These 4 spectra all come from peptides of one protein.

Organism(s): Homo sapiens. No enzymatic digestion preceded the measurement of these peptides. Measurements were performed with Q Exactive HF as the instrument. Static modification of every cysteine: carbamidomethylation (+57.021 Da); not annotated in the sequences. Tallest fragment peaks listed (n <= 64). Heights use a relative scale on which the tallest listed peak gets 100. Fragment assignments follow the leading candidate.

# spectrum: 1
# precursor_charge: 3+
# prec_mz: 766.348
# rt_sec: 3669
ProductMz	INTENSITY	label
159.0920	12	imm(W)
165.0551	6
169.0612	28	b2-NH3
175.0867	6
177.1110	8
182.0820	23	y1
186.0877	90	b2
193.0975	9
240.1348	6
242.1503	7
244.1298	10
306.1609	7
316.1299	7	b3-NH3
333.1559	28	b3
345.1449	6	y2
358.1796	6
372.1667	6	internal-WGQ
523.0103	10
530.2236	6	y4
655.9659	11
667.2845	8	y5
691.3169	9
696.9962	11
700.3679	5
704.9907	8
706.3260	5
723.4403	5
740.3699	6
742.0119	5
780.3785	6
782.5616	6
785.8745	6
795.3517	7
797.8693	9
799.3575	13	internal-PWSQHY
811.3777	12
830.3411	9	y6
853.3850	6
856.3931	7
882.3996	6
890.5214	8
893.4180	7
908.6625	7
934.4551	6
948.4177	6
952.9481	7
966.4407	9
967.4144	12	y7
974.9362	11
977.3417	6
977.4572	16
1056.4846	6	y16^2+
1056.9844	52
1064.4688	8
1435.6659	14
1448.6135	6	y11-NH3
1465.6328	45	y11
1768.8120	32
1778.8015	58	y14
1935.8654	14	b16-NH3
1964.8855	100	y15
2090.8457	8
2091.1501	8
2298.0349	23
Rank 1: GQFWGQKPWSQHYHQGYY
Assignment confidence: 99%
Alternative assignments: n/a

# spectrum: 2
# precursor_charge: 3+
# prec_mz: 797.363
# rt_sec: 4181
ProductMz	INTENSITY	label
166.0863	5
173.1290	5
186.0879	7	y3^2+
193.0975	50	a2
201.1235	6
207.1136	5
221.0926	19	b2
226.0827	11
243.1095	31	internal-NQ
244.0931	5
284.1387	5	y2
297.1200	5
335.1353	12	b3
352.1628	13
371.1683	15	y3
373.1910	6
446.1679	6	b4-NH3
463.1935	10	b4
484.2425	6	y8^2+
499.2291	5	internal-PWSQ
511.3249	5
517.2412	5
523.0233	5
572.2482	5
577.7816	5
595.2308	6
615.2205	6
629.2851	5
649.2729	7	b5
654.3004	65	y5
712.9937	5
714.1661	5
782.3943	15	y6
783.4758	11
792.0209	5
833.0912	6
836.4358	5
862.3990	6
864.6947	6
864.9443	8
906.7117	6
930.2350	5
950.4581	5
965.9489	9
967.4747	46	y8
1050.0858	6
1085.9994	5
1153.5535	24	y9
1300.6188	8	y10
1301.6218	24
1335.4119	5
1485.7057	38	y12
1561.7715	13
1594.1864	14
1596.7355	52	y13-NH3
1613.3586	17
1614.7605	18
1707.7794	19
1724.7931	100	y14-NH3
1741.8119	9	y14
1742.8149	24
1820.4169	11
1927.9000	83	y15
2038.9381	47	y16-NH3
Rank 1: GYNQWQQGQFWGQKPWSQH
Assignment confidence: 90%
Alternative assignments: n/a

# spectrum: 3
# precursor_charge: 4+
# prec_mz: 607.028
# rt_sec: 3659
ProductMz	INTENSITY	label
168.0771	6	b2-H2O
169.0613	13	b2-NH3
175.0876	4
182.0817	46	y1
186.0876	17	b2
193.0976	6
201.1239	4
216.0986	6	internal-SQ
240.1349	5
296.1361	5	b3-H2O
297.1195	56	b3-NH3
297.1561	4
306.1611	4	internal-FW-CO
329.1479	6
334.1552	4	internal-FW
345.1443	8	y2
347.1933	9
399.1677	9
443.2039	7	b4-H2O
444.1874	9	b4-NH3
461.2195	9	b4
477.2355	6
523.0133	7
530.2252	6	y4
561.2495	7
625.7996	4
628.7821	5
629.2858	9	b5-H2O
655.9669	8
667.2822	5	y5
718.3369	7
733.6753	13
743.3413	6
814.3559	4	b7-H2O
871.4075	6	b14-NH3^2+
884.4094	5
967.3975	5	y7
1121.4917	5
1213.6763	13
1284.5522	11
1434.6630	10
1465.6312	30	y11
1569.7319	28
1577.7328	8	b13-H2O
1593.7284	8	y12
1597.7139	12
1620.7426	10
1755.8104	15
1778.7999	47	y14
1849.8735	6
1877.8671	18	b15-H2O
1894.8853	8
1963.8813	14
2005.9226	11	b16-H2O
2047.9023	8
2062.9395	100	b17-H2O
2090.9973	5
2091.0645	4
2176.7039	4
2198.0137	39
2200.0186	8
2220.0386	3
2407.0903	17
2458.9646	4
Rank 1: QGQFWGQKPWSQHYHQGYY
Assignment confidence: 99%
Alternative assignments: n/a

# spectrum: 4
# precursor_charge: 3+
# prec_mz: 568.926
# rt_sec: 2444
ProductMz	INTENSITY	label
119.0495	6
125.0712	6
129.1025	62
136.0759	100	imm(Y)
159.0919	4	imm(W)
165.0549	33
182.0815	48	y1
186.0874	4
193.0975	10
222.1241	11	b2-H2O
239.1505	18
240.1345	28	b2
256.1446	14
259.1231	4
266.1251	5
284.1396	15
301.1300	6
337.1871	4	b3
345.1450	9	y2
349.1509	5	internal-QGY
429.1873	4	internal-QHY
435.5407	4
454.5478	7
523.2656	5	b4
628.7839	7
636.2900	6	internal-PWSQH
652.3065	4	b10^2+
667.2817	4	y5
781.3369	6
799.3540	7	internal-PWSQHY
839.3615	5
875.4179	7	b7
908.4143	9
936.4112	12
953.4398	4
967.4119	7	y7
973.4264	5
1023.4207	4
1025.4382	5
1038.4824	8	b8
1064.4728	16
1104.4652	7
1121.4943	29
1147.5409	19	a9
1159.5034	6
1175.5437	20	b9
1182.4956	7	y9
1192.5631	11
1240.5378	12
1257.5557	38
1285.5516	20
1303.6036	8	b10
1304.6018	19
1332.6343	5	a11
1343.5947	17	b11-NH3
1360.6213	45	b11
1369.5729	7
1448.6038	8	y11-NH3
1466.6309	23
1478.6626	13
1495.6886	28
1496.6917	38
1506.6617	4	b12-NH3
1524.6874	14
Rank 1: [Gln->pyro-Glu]-QKPWSQHYHQGYY
Assignment confidence: 99%
Alternative assignments: n/a

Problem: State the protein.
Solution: Heterogeneous nuclear ribonucleoprotein U (HNRNPU, Q00839).

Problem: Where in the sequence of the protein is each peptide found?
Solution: GYNQWQQGQFWGQKPWSQH (801-819), QGQFWGQKPWSQHYHQGYY (807-825), GQFWGQKPWSQHYHQGYY (808-825), QKPWSQHYHQGYY (813-825).

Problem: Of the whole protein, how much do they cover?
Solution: Sequence coverage is 3% (25 of 825 residues).